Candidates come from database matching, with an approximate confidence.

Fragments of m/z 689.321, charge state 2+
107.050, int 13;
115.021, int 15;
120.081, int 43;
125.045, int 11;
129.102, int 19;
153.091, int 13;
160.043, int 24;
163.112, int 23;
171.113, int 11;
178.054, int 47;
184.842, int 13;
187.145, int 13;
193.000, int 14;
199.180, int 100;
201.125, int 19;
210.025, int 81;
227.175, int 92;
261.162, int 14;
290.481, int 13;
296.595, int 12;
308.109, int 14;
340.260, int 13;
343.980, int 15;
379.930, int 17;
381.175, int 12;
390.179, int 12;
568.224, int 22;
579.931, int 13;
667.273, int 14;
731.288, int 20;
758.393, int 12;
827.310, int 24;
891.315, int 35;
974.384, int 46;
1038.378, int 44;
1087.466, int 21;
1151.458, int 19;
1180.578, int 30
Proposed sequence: ILIFC(cam)YNM(ox)C(cam)K
Estimated confidence: 0.99
Modified residues: carbamidomethylation on C5, oxidation on M8 and carbamidomethylation on C9
Molecular formula: C61H96N14O16S3
Calculated monoisotopic mass: 1376.6291 Da
Explained intensity: 50%
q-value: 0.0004
Annotation:
- 568.224: y4
- 731.288: y5
- 891.315: y6
- 1038.378: y7
- 1151.458: y8
- 227.175: b2
- 340.260: b3
- 129.102: y1-H2O
- 390.179: y3-CH4SO
- 974.384: y7-CH4SO
- 1087.466: y8-CH4SO
- 199.180: a2
- 120.081: F immonium

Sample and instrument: Proteolysis was carried out with trypsin. Mass spectrometer Q Exactive, fragmentation HCD.